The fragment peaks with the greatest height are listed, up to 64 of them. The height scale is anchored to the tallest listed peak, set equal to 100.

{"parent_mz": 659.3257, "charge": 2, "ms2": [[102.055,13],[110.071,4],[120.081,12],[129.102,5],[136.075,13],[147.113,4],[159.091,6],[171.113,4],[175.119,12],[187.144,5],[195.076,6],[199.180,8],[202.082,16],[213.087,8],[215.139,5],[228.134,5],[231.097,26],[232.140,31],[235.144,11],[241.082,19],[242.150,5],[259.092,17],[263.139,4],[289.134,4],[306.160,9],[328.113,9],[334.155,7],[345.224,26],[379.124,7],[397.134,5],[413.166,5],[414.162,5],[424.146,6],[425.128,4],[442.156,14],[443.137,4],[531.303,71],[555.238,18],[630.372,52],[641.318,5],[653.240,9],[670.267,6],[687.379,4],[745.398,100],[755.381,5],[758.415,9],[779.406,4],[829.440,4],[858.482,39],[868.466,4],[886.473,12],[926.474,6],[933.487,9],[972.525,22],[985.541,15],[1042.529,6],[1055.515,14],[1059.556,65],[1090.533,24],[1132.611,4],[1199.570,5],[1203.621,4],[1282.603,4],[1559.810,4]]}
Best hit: EESNLDVWLGR [very high, 99%]
Modified residues: none
Matched intensity: 67%
Bonds covered: 9 of 10
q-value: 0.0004
Precursor neutral mass: 1316.637 Da
Peak labels:
y6 745.398
y4 531.303
y9 1059.556
y5 630.372
y7 858.482
y2 232.140
y3 345.224
a2 231.097
y8 972.525
b2-H2O 241.082
b5-H2O 555.238
b2 259.092
SN internal 202.082
b4-H2O 442.156
a1 102.055
y1 175.119
b3-H2O 328.113
immonium W 159.091
b6-H2O 670.267
y9-NH3 1042.529
NL internal 228.134
LG internal 171.113
b4-NH3 443.137

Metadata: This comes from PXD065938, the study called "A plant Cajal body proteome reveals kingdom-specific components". Sample origin: Nicotiana benthamiana. Sample details: material: leaf nuclear fractions and isolated Cajal bodies; extract: fluorescence-activated sorted nuclei and particles, crosslink reversed; method: label-free, Orbitrap Exploris 480, top20 HCD; pooled peak list. Cleaved with trypsin. Where isotope peaks gave a fragment's charge, it was converted to its singly charged m/z.